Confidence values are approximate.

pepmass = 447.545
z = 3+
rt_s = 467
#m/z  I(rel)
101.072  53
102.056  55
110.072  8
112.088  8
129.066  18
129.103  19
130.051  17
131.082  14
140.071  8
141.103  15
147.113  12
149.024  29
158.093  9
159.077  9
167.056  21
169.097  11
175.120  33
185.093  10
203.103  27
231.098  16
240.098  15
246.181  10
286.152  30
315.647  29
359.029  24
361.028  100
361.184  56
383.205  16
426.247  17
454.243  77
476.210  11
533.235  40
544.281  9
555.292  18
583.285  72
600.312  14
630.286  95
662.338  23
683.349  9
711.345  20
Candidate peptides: {"REPAEQPGDGER": 0.99}
Intensity explained: 63%; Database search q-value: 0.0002; Neutral mass: 1339.613 Da
Peak assignments: 101.07: immonium Q; 102.06: immonium E; 112.09: immonium R-NH3; 141.10: PA-CO internal; 158.09: y1-NH3; 169.10: PA internal; 175.12: y1; 286.15: b2; 315.65: y6²⁺; 361.18: y3; 383.21: b3; 426.25: a4; 454.24: b4; 476.21: y4; 533.24: y5; 555.29: a5; 583.29: b5; 630.29: y6; 683.35: a6; 711.35: b6

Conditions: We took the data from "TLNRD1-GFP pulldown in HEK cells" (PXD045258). Sample from Homo sapiens. Conditions of this sample: strain: HEK293T; material: cell lysate; genotype: transient expression of GFP; treatment: GFP bait (control); medium: DMEM with 10% fetal bovine serum; extract: GFP-Trap pulldown. The protease here was trypsin. Mass spectrometer Orbitrap Fusion Lumos, fragmentation HCD.